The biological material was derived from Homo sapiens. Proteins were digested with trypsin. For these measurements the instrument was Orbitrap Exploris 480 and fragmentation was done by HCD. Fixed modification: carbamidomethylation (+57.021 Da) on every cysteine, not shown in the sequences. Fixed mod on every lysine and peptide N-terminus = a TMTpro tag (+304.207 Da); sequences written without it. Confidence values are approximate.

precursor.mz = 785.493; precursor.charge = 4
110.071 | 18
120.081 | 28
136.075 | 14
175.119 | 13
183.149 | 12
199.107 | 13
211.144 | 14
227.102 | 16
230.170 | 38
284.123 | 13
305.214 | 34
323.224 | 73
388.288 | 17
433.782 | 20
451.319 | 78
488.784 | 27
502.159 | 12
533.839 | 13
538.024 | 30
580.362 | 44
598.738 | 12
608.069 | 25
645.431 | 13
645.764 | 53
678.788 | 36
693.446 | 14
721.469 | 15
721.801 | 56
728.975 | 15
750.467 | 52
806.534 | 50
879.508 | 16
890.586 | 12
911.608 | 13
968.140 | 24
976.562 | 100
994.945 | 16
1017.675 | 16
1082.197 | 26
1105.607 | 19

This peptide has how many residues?
17 residues in total.

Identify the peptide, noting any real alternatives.
* KDTIIKPLLVEPEGLEK	99%

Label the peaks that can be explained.
mz,ion
183.149,internal-PL-CO
199.107,internal-EP-CO
211.144,internal-PL
227.102,internal-EP
284.123,internal-PEG
305.214,intact tag
451.319,y1
488.784,y6^2
533.839,b4^2
538.024,b6^3
580.362,y2
608.069,b8^3
645.764,b9^3
678.788,b10^3
693.446,y3
721.801,b11^3
750.467,y4
806.534,b6^2
879.508,y5
911.608,b8^2
968.140,b9^2
976.562,y6
1017.675,b10^2
1082.197,b11^2
1105.607,y7

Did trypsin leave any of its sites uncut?
The number of missed sites is 1: after K1.

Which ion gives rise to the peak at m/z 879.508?
The peak at m/z 879.508 is assigned to y5, which represents the last 5 residues (EGLEK), charge 1+.